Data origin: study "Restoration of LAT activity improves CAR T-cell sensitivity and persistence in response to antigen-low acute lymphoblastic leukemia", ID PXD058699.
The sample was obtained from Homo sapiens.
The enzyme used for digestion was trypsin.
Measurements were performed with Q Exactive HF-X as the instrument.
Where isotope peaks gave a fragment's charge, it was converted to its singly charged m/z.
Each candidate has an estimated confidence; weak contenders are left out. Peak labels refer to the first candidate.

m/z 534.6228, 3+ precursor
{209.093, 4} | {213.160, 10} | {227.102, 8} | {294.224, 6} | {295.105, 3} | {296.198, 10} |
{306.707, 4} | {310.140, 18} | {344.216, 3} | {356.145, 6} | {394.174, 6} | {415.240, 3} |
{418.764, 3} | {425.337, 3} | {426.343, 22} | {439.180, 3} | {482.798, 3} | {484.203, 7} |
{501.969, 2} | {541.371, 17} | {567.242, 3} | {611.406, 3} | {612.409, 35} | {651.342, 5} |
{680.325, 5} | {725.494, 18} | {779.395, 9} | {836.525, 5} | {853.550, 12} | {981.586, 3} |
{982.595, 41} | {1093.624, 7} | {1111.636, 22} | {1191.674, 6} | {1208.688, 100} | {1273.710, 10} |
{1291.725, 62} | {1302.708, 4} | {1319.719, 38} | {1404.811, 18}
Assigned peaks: y2 +LR(+6.02) at 294.224, y3 +K(+4.03) at 426.343, y4 +D at 541.371, y5 +A at 612.409, y5++ at 306.707, y6 +L at 725.494, y7 +Q at 853.550, y8 +E at 982.595, y9 +E at 1111.636, y10 +P at 1208.688, b2 +VL at 213.160, b3 +T(+79.97) at 394.174, y7-NH3 at 836.525, y7-NH3++ at 418.764, y8-H2O++ at 482.798, y9-H2O at 1093.624, y11-H3PO4 at 1291.725, y12-H3PO4 at 1404.811, b3-H3PO4 at 296.198, b6-H3PO4 at 651.342, b7-H3PO4 at 779.395, precursor-H3PO4+++ at 501.969, internal PE-H2O at 209.093, internal PE at 227.102, internal LT(+79.97) at 295.105, internal PEE at 356.145, internal PEEQ at 484.203
Match: VLT(+79.97)PEEQLADK(+4.03)LR(+6.02), firm
Mods: phosphorylation on T3, a SILAC label on K11 and a heavy SILAC label on R13
Matched intensity: 81%
Bond coverage: 10 of 12
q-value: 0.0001
Species: Homo sapiens
Order taken from the database: V1-L2, L12-R13